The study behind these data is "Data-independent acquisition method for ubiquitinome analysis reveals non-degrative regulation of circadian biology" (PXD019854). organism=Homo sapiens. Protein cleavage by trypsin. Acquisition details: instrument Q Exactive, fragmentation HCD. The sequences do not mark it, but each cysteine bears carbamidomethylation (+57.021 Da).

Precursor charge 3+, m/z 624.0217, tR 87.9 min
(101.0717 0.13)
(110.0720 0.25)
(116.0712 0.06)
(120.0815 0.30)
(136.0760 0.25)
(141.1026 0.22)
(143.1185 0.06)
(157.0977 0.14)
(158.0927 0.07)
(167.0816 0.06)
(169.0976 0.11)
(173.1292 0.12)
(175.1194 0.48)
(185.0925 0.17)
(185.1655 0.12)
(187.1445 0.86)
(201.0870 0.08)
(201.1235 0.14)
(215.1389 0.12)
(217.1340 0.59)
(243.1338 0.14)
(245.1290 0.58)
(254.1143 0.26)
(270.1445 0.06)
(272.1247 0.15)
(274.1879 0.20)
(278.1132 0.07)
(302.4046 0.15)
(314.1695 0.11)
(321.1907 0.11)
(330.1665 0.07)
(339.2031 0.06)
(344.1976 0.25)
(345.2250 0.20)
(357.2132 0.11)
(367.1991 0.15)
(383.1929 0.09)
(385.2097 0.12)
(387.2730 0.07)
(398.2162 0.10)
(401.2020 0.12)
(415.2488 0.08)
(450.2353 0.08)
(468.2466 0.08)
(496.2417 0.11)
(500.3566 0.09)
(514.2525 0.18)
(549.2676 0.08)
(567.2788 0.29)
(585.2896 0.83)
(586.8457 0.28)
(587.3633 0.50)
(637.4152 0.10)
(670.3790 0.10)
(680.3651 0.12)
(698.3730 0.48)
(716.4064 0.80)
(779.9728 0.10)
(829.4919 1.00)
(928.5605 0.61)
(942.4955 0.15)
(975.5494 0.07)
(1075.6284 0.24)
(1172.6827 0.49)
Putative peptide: PSSIEAIPFVIEK[GG]AVR [very high]
Mods: a diglycine remnant of ubiquitin on K13
Error: +3.9 ppm
Matched intensity: 77%
Bonds covered: 14 of 15
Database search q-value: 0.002
Source protein: 2-hydroxyacyl-CoA lyase 1 (HACL1, Q9UJ83)
Species: Homo sapiens
Precursor neutral mass: 1869.043 Da
Fragment ions:
m/z 829.4919: y6+
m/z 585.2896: b6+
m/z 716.4064: y5+
m/z 928.5605: y7+
m/z 217.1340: internal PF-CO
m/z 245.1290: internal PF
m/z 587.3633: y4+
m/z 1172.6827: y9+
m/z 175.1194: y1+
m/z 698.3730: b7+
m/z 120.0815: immonium F
m/z 567.2788: b6-H2O+
m/z 586.8457: y9++
m/z 254.1143: b3-H2O+
m/z 344.1976: internal PFV
m/z 1075.6284: y8+
m/z 274.1879: y2+
m/z 345.2250: y3+
m/z 514.2525: b5+
m/z 185.0925: b2+
m/z 367.1991: b4-H2O+
m/z 272.1247: b3+
m/z 942.4955: b9+
m/z 243.1338: internal IE
m/z 157.0977: a2+
m/z 201.1235: internal SI
m/z 680.3651: b7-H2O+
m/z 173.1292: internal SI-CO
m/z 385.2097: b4+
m/z 401.2020: internal SIEA
m/z 215.1389: internal IE-CO
m/z 314.1695: internal IEA
m/z 496.2417: b5-H2O+
m/z 357.2132: a4+
m/z 670.3790: a7+
m/z 415.2488: y6++
m/z 201.0870: internal EA
m/z 330.1665: internal SIE
m/z 158.0927: y1-NH3+
m/z 167.0816: b2-H2O+